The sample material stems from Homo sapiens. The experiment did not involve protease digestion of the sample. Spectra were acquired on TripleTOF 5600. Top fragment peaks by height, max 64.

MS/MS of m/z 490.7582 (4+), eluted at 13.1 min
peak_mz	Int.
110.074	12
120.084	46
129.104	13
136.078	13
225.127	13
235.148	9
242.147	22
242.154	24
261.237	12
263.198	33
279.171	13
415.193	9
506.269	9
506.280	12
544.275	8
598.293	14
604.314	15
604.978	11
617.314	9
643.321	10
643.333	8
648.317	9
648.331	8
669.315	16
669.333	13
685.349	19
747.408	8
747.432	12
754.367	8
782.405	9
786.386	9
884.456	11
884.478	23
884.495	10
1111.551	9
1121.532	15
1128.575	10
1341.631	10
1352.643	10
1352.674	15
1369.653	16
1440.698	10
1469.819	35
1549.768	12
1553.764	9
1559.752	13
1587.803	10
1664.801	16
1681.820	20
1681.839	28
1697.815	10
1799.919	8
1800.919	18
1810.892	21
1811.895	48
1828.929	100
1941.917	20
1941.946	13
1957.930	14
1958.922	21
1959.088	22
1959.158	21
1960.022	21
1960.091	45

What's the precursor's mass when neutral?
1959.004 Da, which is the difference m/z − 1.00728 multiplied by 4.

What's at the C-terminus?
Leucine or isoleucine (L/I).

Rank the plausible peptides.
* IQVYSRHPAENGKSNFL | 0.99

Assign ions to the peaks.
279.171: y2 +FL, 685.349: y12++, 242.147: b2 +IQ, 747.408: b6, 884.478: b7 +H, 648.331: b11++, 1352.674: b12 +G, 1681.839: b15 +KSN, 1828.929: b16 +F, 598.293: y11-H2O++, 225.127: b2-NH3, 1549.768: b14-H2O, 1664.801: b15-NH3, 1810.892: b16-H2O, 1811.895: b16-NH3, 1800.919: a16, 1960.022: prec, 506.269: int. VYSR, 110.074: immonium H, 136.078: immonium Y